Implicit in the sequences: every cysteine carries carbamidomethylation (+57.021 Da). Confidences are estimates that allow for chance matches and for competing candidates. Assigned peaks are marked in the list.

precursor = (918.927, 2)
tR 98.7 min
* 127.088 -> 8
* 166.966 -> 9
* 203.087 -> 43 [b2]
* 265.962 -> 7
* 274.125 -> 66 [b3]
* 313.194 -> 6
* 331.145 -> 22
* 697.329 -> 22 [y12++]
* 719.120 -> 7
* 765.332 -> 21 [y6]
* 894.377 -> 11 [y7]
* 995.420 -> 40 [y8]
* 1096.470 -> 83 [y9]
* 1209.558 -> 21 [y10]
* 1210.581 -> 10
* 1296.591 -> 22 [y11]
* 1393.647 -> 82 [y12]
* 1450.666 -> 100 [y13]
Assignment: AMALGPSLTTEDEMQSR
ID confidence: 99%
Alternative assignments: n/a
PTMs: none; Molecular formula: C74H125N21O29S2; Explained intensity: 88%; Backbone bonds with an ion: 10 of 16; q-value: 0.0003; Species: Trypanosoma cruzi; Measured neutral mass: 1835.839 Da

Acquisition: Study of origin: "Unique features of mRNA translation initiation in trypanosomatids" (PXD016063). The study's record names Leishmania tarentolae and Trypanosoma cruzi strain CL Brener. Proteins precipitated with ammonium acetate in methanol, trypsin digested, analysed by nanoLC-MS/MS on a Q Exactive Plus with EASY-nLC 1000. Cleavage enzyme: trypsin.